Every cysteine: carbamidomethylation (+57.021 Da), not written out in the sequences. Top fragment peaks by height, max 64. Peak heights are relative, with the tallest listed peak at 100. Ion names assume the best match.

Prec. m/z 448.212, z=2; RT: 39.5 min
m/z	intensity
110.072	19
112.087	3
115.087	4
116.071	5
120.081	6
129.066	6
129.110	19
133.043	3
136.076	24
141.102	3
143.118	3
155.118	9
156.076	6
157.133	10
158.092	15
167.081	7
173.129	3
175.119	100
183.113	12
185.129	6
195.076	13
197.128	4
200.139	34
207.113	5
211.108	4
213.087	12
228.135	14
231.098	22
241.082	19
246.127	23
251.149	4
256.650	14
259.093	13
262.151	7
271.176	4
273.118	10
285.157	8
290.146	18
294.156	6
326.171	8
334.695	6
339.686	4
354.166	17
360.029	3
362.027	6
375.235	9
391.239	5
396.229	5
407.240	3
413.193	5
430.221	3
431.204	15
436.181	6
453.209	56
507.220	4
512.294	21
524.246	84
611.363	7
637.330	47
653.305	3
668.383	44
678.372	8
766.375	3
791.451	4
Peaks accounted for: 175.119 y1 | 290.146 y2 | 453.209 y3 | 524.246 y4 | 637.330 y5 | 766.375 y6 | 259.093 b2 | 158.092 y1-NH3 | 273.118 y2-NH3 | 436.181 y3-NH3 | 507.220 y4-NH3 | 241.082 b2-H2O | 354.166 b3-H2O | 231.098 a2 | 157.133 internal LA-CO | 185.129 internal LA | 112.087 R-NH3 immonium | 136.076 Y immonium
Call: EELAYDR
Assignment confidence: 99%
PTMs: none
Molecular formula: C38H58N10O15
Matched intensity: 53%
Bond coverage: 6 of 6
Source protein: Membrane protein MLC1 (MLC1, Q15049)
Position in protein: 8-14
Species: Homo sapiens

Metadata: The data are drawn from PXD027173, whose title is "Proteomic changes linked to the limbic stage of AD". Sample source (organism): Homo sapiens. Experimental condition: material: brain tissue, entorhinal cortex; clinical group: Alzheimer's disease (Braak stage III-IV); extract: NAS-d3 chemical acetylation, unenriched peptides (global proteome and acetylome). Digestion protease: trypsin. Mass spectrometer: Q Exactive HF. Fragmentation method: HCD.